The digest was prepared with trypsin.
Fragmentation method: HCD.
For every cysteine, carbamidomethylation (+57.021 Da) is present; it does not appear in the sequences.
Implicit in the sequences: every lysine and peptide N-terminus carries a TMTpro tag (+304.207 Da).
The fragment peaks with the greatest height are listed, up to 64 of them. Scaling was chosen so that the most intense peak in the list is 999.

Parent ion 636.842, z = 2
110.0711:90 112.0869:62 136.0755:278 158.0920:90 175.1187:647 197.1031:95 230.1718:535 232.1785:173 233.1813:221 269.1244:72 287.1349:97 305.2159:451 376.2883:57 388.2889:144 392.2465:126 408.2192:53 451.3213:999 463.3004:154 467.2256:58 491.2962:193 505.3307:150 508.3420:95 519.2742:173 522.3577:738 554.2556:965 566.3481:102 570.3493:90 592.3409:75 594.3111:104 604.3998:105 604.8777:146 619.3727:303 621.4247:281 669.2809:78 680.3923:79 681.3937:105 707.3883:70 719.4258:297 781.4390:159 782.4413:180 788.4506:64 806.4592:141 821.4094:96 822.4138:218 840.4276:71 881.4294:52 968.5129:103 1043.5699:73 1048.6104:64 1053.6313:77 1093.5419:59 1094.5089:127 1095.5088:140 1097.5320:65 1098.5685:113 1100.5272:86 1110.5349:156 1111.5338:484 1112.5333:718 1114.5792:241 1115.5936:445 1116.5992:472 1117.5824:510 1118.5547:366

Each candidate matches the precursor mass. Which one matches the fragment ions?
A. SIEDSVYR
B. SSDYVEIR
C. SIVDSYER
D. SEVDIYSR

It is C, SIVDSYER. b and y ion matches: 5 for A, 5 for B, 11 for C and 4 for D.

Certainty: high, 99%
Interpreted peaks:
175.12: y1
467.23: y3
554.26: y4
669.28: y5
881.43: y7
392.25: b1
505.33: b2
604.40: b3
719.43: b4
806.46: b5
1098.57: b7
158.09: y1-NH3
287.13: y2-NH3
788.45: b5-H2O
112.09: imm(R-NH3)
136.08: imm(Y)
305.22: cleaved tag